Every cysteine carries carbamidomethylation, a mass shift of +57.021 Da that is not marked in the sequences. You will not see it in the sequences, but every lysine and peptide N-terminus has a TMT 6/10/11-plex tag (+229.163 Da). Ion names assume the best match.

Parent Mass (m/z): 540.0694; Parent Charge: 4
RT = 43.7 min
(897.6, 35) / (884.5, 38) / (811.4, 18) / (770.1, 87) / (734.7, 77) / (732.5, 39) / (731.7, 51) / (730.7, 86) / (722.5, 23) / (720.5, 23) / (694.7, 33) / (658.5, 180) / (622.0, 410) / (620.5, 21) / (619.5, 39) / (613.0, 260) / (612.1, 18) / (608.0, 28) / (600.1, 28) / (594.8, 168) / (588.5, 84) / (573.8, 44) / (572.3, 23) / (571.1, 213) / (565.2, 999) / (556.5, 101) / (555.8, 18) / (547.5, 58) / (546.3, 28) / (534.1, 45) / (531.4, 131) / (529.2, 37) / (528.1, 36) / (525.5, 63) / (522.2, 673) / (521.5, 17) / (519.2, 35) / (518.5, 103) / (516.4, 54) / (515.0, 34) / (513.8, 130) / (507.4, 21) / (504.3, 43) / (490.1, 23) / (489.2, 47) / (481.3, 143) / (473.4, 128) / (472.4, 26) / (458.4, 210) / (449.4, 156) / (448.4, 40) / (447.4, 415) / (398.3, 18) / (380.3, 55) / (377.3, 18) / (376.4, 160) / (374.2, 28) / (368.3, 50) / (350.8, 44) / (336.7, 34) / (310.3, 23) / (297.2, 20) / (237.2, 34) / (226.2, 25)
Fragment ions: y1 at 376.4, y2 at 447.4, y3 at 518.5, y4 at 619.5, y7++ at 458.4, b2 at 504.3, b9++ at 622.0, b11++ at 734.7, b12+++ at 513.8, b14+++ at 571.1, b15+++ at 594.8, y7-H2O at 897.6, b9-H2O++ at 613.0, b8-H2O++ or y9-H2O++ at 556.5, y9++ or b8++ at 565.2, b12++ or y13-H2O++ at 770.1, y1 isotope at 377.3, y2 isotope at 448.4, y4 isotope at 620.5
Peptide matches:
- HHPVTVQTIPQATAAK, high
Modified residues: only the fixed ones | Calculated mass: 2156.2472 Da | Precursor error: +0.6 ppm | Intensity explained: 56% | Cleavages seen: 7 of 15 | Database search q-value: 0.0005 | Species: Homo sapiens | Neutral mass: 2156.248 Da | Order taken from the database: H1-H2, P3-I9, P10-Q11

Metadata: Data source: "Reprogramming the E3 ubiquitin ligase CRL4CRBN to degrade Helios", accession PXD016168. Species: Homo sapiens. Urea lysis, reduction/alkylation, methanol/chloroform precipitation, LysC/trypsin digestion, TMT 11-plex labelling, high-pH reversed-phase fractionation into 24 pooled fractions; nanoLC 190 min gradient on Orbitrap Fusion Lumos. Sample conditions: run type: fraction series; strain: Jurkat; material: cells; health: T-cell acute lymphoblastic leukemia cell line; time: 4 hours; tmt channels: vehicle (DMSO) x3, ALV1 1 µM, ALV2 1 µM; fraction: 14. Proteins were digested with trypsin. The peptide ions were fragmented by CID; the mass spectrometer was Orbitrap Fusion Lumos. Fragments were measured at unit resolution, so match them within 0.5 m/z.